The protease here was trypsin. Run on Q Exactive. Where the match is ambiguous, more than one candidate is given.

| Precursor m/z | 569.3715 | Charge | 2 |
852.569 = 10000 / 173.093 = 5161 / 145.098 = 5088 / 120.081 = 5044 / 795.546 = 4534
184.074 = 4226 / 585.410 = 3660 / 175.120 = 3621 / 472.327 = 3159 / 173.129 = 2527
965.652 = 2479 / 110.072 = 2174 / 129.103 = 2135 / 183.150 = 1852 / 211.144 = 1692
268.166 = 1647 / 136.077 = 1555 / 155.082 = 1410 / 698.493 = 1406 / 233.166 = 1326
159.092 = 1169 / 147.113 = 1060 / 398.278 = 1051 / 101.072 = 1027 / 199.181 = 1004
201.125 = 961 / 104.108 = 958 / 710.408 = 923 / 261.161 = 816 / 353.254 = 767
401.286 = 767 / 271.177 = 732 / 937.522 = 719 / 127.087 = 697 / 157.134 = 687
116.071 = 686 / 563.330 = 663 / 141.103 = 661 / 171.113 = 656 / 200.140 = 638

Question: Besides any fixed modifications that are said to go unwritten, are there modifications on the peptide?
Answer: Nope.

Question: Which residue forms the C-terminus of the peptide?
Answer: That is arginine (R).

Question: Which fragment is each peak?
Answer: 175.120 is y1 +R, 401.286 is y3 +LL, 472.327 is y4 +A, 585.410 is y5 +I, 698.493 is y6 +L, 795.546 is y7 +P, 398.278 is y7++, 852.569 is y8 +G, 965.652 is y9 +I, 173.093 is b2 +TA, 271.177 is y2-NH3, 155.082 is b2-H2O, 268.166 is b3-H2O, 145.098 is a2, 171.113 is IG internal, 183.150 is PL-CO internal, 211.144 is PL internal

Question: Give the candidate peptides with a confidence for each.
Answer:
1) TAIGPLIALLR, 99%

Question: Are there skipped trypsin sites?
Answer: Count: 0.

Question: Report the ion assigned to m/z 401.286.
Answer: m/z 401.286 represents y3, namely the last 3 residues (LLR), charge 1+.

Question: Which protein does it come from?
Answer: AP-3 adaptor complex subunit beta (NCU06569, Q7S9G9), residues 330 to 340.